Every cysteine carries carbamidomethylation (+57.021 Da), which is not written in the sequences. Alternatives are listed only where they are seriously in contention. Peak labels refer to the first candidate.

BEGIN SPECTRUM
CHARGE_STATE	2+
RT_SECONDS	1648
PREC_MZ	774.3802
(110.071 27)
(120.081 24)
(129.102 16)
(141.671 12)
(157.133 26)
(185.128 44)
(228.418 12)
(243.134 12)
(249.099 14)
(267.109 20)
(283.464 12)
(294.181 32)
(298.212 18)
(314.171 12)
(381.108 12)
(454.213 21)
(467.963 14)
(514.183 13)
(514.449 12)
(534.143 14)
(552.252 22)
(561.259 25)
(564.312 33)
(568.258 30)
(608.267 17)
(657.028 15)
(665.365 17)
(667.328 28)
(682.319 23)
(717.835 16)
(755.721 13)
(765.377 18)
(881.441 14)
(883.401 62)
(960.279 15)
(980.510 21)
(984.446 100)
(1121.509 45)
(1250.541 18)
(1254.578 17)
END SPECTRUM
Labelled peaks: 294.181 y2 | 454.213 y3 | 568.258 y4 | 667.328 y5 | 883.401 y7 | 984.446 y8 | 1121.509 y9 | 561.259 y9^2 | 1250.541 y10 | 682.319 y11^2 | 717.835 y12^2 | 185.128 b2 | 298.212 b3 | 564.312 b5 | 665.365 b6 | 881.441 b8 | 980.510 b9 | 1254.578 b11 | 129.102 y1-18 | 552.252 y9-18^2 | 157.133 a2 | 765.377 p-18^2 | 243.134 internal-IE | 249.099 internal-EH-18 | 267.109 internal-EH | 314.171 internal-AIE | 110.071 immonium H | 120.081 immonium F
Assignment: LAIEHTSEVNCFK (confident)
Modified residues: only the fixed ones | Theoretical neutral mass: 1546.7450 Da | Mass error: +0.6 ppm | Matched intensity: 82% | Bond coverage: 10 of 12 | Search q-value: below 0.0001 | Neutral mass: 1546.746 Da | Order not shown by the fragments: S7-E8, F12-K13

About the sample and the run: Species of origin: Prevotella intermedia ATCC 25611 = DSM 20706. Sample details: strain: ATCC 25611. Proteins were digested with trypsin. Instrument for these spectra: Orbitrap Fusion Lumos.